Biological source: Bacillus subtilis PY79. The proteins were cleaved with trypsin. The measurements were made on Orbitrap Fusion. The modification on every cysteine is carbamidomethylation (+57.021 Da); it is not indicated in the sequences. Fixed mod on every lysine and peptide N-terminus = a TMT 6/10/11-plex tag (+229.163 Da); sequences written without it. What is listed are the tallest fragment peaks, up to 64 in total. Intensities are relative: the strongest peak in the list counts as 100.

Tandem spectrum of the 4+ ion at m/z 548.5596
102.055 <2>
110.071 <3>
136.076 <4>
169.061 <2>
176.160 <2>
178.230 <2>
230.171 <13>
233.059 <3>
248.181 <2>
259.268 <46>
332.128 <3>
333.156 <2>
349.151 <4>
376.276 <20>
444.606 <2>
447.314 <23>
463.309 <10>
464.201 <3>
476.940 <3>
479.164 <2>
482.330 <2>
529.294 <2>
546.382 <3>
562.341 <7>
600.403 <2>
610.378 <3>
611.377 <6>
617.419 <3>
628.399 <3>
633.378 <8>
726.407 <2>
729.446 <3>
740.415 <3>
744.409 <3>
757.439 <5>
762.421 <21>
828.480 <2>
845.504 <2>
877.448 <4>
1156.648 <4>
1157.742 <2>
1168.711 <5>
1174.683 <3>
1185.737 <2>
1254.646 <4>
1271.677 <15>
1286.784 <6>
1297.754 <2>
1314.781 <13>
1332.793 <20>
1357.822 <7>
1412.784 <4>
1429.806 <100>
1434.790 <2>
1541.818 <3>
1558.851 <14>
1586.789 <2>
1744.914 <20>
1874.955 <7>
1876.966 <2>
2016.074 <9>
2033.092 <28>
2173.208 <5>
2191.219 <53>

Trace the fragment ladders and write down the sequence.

With a charge of 4+, the precursor at m/z 548.5596 amounts to 2190.209 Da as a neutral molecule.

Start at 19.018 (water plus a proton) and follow the y series from the C-terminus:
y1 376.276: +357.258 = K(+229.16)
y2 447.314: +71.038 = A
y3 562.341: +115.027 = D
y4 633.378: +71.037 = A
y5 762.421: +129.043 = E
y6 877.448: +115.027 = a gap consistent with D
y? 1434.790: +557.342 = an unassigned stretch
Intact peptide (MH+) less the final y ion: 756.43 = an unassigned stretch

Take a proton (1.007) as the start and read the b series from the N-terminus:
b? 628.399: +627.392 = an unassigned stretch
b? 757.439: +129.040 = E
b? 828.480: +71.041 = A
b? 1185.737: +357.257 = K(+229.16)
b? 1314.781: +129.044 = E
b? 1429.806: +115.025 = a gap consistent with D
b? 1558.851: +129.045 = E
b? 1744.914: +186.063 = possibly W, or A + D, or E + G (order not shown)
From the final b ion to the whole peptide (MH+ minus water): 428.29 = possibly A + K(+229.16) (order not shown)

That gives (627.392 Da)EAKE(115.025 Da)EADAK; these steps do not settle the rest.

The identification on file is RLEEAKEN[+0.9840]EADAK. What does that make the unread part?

Gap 627.392 -> [+229.1629]-RLE (627.391)
Gap 115.025 -> N[+0.9840] (115.027)
Calculated mass 2190.210 Da; observed 2190.209 Da.

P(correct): 0.99
Peak annotations: 376.276 y1, 447.314 y2, 562.341 y3, 633.378 y4, 762.421 y5, 877.448 y6, 1434.790 y9, 628.399 b3, 757.439 b4, 828.480 b5, 1185.737 b6, 1314.781 b7, 1429.806 b8, 1558.851 b9, 1744.914 b11, 744.409 y5-18, 482.330 b2-17, 611.377 b3-17, 740.415 b4-17, 1168.711 b6-17, 1297.754 b7-17, 1412.784 b8-17, 1541.818 b9-17, 600.403 a3, 729.446 a4, 1157.742 a6, 1286.784 a7, 2191.219 parent, 102.055 immonium E, 230.171 cleaved tag